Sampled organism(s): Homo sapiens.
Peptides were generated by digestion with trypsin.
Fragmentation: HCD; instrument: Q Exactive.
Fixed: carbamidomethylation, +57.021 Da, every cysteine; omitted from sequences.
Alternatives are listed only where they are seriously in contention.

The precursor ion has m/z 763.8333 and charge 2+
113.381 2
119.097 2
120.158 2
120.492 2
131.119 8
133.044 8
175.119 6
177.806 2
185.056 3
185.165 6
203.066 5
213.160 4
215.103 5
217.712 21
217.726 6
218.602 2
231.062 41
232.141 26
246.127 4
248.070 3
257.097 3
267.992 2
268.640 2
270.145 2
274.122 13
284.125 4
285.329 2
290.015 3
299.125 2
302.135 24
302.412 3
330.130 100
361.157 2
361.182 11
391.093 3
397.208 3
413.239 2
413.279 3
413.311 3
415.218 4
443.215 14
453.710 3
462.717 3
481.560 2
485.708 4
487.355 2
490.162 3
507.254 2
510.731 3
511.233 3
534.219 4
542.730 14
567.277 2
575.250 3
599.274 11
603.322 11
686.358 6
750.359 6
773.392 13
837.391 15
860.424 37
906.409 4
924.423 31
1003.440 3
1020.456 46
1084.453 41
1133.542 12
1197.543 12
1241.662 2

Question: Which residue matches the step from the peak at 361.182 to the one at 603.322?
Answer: The gap is 242.140, which matches lysine (K) with a diglycine remnant of ubiquitin, residue mass 242.138.

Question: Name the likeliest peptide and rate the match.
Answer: DDVLCSSM[Oxidation]K[GG]EGR (99%)

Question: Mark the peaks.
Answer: C(cam) immonium 133.044, y1 175.119, internal VL-28 185.165, a2 203.066, internal VL 213.160, internal DV 215.103, b2 231.062, y2 232.141, internal LC-28 246.127, internal CS 248.070, internal LC 274.122, a3 302.135, b3 330.130, internal LCS 361.157, y3 361.182, a4 415.218, b4 443.215, y7-18^2 453.710, y7^2 462.717, y8-64^2 510.731, y8-64^2 13C 511.233, y8-17^2 534.219, y8^2 542.730, y9-64^2 567.277, y9^2 599.274, y4 603.322, y5-64 686.358, y5 750.359, y6-64 773.392, y6 837.391, y7-64 860.424, y7-18 906.409, y7 924.423, y8-64 1020.456, y8 1084.453, y9-64 1133.542, y9 1197.543

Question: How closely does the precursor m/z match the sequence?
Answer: Calc. m/z 763.8323, error +1.3 ppm.